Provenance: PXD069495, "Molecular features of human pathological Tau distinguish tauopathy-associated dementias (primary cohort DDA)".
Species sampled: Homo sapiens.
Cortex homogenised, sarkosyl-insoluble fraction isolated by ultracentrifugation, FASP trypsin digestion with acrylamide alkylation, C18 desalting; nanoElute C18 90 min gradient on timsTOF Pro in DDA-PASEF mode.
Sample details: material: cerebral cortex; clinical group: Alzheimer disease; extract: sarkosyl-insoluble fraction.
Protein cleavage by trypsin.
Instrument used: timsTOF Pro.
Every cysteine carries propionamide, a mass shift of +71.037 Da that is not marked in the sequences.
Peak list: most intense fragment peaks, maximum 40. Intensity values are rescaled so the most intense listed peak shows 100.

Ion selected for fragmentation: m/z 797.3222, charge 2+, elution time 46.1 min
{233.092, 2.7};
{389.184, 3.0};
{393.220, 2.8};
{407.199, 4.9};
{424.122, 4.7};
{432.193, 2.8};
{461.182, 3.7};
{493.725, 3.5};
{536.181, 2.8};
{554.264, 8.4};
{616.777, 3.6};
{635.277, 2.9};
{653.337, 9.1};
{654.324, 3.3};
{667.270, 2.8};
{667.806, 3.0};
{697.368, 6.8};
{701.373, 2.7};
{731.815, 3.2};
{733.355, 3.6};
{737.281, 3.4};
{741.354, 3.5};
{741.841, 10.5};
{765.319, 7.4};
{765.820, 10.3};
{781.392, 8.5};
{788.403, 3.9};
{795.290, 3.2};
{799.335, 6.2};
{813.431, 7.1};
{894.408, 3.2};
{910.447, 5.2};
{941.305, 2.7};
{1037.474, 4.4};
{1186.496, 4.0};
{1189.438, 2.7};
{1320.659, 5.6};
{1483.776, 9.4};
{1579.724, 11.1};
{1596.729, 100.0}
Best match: MEM(+15.99)EM(+15.99)EQVFEMK, 65%; alternatively M(+15.99)EM(+15.99)EMEQVFEMK, 20%; alternatively M(+15.99)EMEM(+15.99)EQVFEMK, 10%
Same sequence; the site is what is uncertain.
Observed mass: 1592.630 Da
Fragment matches under the best match: 407.199 y3, 554.264 y4, 653.337 y5, 781.392 y6, 910.447 y7, 1186.496 y9, 667.270 y10++, 941.305 b7, 389.184 y3-H2O, 635.277 y10-CH4SO++, 233.092 a2, 765.319 precursor-CH4SO++, 765.820 precursor-CH4SO++ M+1